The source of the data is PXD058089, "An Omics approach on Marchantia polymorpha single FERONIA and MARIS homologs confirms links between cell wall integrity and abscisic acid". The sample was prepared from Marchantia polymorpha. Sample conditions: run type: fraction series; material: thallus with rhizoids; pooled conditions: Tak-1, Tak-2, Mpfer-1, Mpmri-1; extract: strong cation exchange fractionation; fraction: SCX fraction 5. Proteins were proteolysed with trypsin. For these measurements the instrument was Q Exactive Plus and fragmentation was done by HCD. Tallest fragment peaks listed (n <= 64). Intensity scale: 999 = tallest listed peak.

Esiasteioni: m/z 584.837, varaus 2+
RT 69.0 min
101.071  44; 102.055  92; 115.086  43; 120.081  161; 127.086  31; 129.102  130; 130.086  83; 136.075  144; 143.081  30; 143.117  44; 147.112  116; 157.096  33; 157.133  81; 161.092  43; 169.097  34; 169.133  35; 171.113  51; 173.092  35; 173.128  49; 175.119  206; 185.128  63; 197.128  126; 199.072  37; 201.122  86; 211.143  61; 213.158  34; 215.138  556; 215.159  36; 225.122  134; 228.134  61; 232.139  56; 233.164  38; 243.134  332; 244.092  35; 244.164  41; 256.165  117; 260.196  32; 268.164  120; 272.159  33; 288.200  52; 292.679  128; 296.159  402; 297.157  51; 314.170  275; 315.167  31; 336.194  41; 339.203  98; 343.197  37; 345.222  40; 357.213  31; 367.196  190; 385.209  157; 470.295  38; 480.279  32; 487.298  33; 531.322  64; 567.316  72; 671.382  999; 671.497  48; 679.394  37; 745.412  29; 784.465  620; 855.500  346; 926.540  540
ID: ELAALSPAQLR
Match confidence: confident, 99%
Theoretical neutral mass: 1167.6612 Da
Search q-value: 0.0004
Fragment assignments:
imm Q: 101.071
a1: 102.055
int AA-CO: 115.086
int AA: 143.081
int LA-CO: 157.133
int PA: 169.097
int LS-CO: 173.128
y1: 175.119
int LA: 185.128
int LS: 201.122
a2: 215.138
b2-H2O: 225.122
b2: 243.134
int LAA: 256.165
int ALS: 272.159
y2: 288.200
y5++: 292.679
b3-H2O: 296.159
int PAQ: 297.157
b3: 314.170
y6++: 336.194
int AALS: 343.197
a4: 357.213
b4-H2O: 367.196
b4: 385.209
b5-H2O: 480.279
y4: 487.298
b6-H2O: 567.316
y6: 671.382
y7: 784.465
y8: 855.500
y9: 926.540